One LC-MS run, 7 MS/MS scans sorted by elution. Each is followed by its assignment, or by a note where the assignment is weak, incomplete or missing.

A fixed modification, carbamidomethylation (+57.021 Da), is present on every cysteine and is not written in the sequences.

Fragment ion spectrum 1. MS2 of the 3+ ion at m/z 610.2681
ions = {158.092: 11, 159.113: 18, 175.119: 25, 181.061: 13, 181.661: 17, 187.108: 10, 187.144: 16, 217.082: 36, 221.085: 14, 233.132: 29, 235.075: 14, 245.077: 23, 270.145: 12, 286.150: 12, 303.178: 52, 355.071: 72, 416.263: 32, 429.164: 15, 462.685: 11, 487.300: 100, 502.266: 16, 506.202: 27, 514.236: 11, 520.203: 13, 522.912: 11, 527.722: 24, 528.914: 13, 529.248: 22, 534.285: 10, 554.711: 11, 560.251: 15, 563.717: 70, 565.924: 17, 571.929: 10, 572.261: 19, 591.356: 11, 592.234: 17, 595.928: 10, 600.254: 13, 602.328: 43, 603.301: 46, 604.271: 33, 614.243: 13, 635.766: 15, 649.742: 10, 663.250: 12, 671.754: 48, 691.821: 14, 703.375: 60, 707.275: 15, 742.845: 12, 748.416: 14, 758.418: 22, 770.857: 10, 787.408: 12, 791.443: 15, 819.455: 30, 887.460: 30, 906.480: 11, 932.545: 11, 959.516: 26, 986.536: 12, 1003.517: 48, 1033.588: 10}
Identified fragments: y1-NH3 = 158.09, y1 = 175.12, a2 = 217.08, b2 = 245.08, y3-NH3 = 286.15, y3 = 303.18, y4 = 416.26, b4-H2O = 429.16, y5 = 487.30, y16^3 = 528.91, y16^3 isotope = 529.25, b5 = 560.25, y17^3 = 571.93, y17^3 isotope = 572.26, y6 = 602.33, precursor-H2O^3 = 604.27, y14^2 = 691.82, y7 = 703.38
Suggested sequence: DETTIVEGAGDTDAIAGR + a calcium ion in place of two protons (+37.947 Da) (site open), probability 90%
Species: Mycobacterium tuberculosis; Measured neutral mass: 1827.782 Da

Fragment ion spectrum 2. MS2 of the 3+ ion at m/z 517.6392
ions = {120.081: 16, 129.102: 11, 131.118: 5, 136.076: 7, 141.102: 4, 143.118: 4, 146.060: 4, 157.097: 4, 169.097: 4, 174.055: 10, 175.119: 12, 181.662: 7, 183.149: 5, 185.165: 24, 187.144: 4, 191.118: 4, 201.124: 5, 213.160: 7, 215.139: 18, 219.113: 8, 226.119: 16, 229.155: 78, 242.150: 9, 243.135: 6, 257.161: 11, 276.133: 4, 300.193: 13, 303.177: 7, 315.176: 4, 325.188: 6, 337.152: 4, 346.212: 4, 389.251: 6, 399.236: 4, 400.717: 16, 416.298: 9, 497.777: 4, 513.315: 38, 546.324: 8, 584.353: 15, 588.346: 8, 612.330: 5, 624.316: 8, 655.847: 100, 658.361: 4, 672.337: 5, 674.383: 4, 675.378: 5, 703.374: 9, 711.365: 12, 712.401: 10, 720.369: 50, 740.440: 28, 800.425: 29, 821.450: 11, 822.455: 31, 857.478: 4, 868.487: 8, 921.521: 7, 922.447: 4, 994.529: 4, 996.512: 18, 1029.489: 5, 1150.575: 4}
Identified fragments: y1 = 175.12, y5^2 = 257.16, y3 = 303.18, y4-NH3 = 399.24, y5 = 513.32, y6 = 584.35, b7 = 712.40, y8 = 740.44, b9 = 868.49
Suggested sequence: LKN[Deamidated]GLNAVGVAPIAGR, probability 65%; or LKNGLN[Deamidated]AVGVAPIAGR, probability 15%
Species: Mycobacterium tuberculosis; Measured neutral mass: 1549.896 Da

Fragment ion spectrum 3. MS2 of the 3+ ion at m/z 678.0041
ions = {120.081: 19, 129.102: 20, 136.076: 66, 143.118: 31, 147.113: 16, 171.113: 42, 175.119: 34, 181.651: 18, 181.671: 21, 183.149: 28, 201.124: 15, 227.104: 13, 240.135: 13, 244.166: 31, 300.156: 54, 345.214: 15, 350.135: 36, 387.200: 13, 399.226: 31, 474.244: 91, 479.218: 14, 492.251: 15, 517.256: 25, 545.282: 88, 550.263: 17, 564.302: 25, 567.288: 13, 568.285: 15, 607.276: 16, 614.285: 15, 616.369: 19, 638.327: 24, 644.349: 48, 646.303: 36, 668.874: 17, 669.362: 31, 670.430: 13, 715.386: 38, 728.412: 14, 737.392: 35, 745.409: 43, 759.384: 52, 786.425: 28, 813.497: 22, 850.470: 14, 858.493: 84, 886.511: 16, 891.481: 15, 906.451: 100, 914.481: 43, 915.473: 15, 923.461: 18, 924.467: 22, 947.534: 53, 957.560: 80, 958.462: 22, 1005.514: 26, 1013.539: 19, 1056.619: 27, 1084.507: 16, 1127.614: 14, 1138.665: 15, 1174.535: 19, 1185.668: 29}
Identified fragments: imm(Y) = 136.08, y5 = 474.24, b5 = 492.25, y6 = 545.28, y14^2 = 564.30, b6 = 607.28, y7 = 644.35, y8 = 715.39, y9 = 786.43, y11 = 914.48, b13 = 1174.54
Suggested sequence: GGTYLDPEAAAAGAAAVAGQGRG picked at isotope +1, probability 90%
Molecular formula: C85H135N27O31; Species: Mycobacterium tuberculosis; Measured neutral mass: 2030.990 Da (M+1 peak)

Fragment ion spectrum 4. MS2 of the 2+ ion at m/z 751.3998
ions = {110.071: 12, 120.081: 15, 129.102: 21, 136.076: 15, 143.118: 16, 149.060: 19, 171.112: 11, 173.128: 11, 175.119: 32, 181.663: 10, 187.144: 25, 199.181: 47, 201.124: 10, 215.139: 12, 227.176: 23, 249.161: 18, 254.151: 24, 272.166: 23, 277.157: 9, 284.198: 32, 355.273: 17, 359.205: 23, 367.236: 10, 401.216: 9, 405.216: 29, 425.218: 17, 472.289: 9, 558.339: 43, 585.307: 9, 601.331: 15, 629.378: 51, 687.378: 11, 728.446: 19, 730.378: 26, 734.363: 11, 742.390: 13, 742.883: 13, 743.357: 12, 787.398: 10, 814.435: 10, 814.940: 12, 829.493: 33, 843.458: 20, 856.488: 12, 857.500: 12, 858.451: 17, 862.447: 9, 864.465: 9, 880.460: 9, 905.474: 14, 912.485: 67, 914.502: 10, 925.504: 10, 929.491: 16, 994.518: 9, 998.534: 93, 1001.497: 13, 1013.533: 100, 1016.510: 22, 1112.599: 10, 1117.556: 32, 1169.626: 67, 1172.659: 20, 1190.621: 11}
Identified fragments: imm(F) = 120.08, y1-H2O = 129.10, a2 = 143.12, b2 = 171.11, b3-H2O = 254.15, b3 = 272.17, b4-H2O = 367.24, y4 = 585.31, precursor-H2O^2 = 742.39, precursor-NH3^2 = 742.88, y6 = 787.40, y7 = 858.45, y8 = 929.49, y9 = 1016.51, y10 = 1117.56
Suggested sequence: GITITSAATTTFW[Trp->Kynurenin]K, probability 85%
Molecular formula: C68H108N16O22; Species: Mycobacterium tuberculosis; Measured neutral mass: 1500.785 Da

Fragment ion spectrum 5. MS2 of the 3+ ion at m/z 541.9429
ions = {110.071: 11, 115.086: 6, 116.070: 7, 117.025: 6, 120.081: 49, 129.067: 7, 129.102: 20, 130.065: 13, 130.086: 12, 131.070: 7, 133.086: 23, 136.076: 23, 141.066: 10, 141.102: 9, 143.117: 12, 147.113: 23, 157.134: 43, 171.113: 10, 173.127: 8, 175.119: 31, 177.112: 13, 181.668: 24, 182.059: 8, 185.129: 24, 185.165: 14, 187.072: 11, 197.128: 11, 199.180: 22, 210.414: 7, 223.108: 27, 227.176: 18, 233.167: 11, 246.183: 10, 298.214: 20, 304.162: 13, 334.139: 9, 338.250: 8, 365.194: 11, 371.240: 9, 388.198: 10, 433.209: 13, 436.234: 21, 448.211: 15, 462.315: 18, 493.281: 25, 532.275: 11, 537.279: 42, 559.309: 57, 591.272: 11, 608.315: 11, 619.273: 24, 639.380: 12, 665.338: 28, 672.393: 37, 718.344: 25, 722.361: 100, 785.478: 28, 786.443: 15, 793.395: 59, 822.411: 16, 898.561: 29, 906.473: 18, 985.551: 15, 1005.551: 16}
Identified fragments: imm(F) = 120.08, y1 = 175.12, b2 = 187.07, b3 = 334.14, y2 = 365.19, y8-H2O^2 = 388.20, internal FDAV = 433.21, y3 = 436.23, y4 = 537.28, y5 = 608.32, b6 = 619.27, y6 = 665.34, b7 = 718.34, y7 = 722.36, y8 = 793.40, y9 = 906.47, y10 = 1005.55
Suggested sequence: ADFDAVVLAGGATAW[Trp->Kynurenin]R, probability 90%
Molecular formula: C72H110N20O23; Species: Mycobacterium tuberculosis; Measured neutral mass: 1622.807 Da

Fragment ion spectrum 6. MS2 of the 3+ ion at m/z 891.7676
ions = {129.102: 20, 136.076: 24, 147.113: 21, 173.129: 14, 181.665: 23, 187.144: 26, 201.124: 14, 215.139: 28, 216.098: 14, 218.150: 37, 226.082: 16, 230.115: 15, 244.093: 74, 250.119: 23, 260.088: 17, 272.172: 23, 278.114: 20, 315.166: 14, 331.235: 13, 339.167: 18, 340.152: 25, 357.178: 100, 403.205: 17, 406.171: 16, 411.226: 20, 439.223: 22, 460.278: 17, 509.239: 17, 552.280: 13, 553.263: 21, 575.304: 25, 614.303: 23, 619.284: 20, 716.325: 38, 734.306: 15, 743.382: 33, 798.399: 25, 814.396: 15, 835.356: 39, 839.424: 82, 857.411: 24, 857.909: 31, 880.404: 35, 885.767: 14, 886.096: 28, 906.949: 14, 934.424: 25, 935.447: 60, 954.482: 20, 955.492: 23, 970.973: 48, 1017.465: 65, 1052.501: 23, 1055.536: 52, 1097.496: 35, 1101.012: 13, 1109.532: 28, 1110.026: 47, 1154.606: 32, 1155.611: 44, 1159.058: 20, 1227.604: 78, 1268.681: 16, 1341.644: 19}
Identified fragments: y1-H2O = 129.10, imm(Y) = 136.08, y1 = 147.11, y2-NH3 = 201.12, a2 = 216.10, y2 = 218.15, b2-H2O = 226.08, b2 = 244.09, internal NY-CO = 250.12, internal SGD = 260.09, internal NY = 278.11, internal AGVS = 315.17, y3 = 331.24, b3-H2O = 339.17, b3-NH3 = 340.15, b3 = 357.18, internal NYAG = 406.17, b4-NH3 = 439.22, y4 = 460.28, y8^2 = 509.24, b5-H2O = 552.28, b5-NH3 = 553.26, y5 = 575.30, y10^2 = 614.30, b6-NH3 = 716.33, y15^2 = 857.41, y15^2 isotope = 857.91, y7 = 880.40, precursor-H2O^3 = 885.77, precursor-NH3^3 = 886.10, y16^2 = 906.95, y17^2 = 935.45, y18^2 = 970.97, y8 = 1017.47, y19^2 = 1052.50, y20-NH3^2 = 1101.01, y20^2 = 1109.53, y20^2 isotope = 1110.03, y21^2 = 1159.06, y10 = 1227.60, y11 = 1341.64
Suggested sequence: QDLVNYAGVSGDLNPIHW[Trp->Kynurenin]DDEIAK, probability 90%
Molecular formula: C117H177N31O41; Species: Mycobacterium tuberculosis; Measured neutral mass: 2672.281 Da

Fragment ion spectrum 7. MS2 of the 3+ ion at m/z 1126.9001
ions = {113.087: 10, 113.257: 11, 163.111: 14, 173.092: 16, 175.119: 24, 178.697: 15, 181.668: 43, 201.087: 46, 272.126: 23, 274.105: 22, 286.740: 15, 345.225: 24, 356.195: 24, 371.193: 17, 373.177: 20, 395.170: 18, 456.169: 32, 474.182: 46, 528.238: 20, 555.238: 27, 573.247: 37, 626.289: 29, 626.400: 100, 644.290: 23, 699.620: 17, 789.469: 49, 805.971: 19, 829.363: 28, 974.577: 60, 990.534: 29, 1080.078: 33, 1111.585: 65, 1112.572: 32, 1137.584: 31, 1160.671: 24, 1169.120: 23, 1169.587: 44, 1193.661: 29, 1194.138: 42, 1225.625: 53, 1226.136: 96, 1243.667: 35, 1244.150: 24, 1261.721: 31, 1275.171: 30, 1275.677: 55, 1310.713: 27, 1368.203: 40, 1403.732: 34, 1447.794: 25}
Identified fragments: a2 = 173.09, y1 = 175.12, b2 = 201.09, b3 = 272.13, internal ASD = 274.11, y3 = 345.23, internal VANA = 356.20, internal ADAL = 371.19, b5-H2O = 456.17, b5 = 474.18, b6-H2O = 555.24, b6 = 573.25, b7-H2O = 626.29, y6 = 626.40, b7 = 644.29, y7 = 789.47, b9 = 829.36, y9 = 974.58, y22^2 = 1111.59, y11 = 1160.67, y24^2 = 1225.63, y24^2 isotope = 1226.14, y12 = 1261.72, y25^2 = 1275.17, y25^2 isotope = 1275.68, y14 = 1447.79
Suggested sequence: AEASDVANAVLDGADALM[Oxidation]LSGETSVGKYPLAAVR picked at isotope +1, probability 70%; or AEASDVAN[Deamidated]AVLDGADALM[Oxidation]LSGETSVGKYPLAAVR, probability 20%
Species: Mycobacterium tuberculosis; Measured neutral mass: 3377.678 Da (M+1 peak)

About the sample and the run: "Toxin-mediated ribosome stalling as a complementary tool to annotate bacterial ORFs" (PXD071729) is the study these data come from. The biological material was derived from Mycobacterium tuberculosis H37Rv. enzyme=trypsin. The peptides were measured on Orbitrap Eclipse.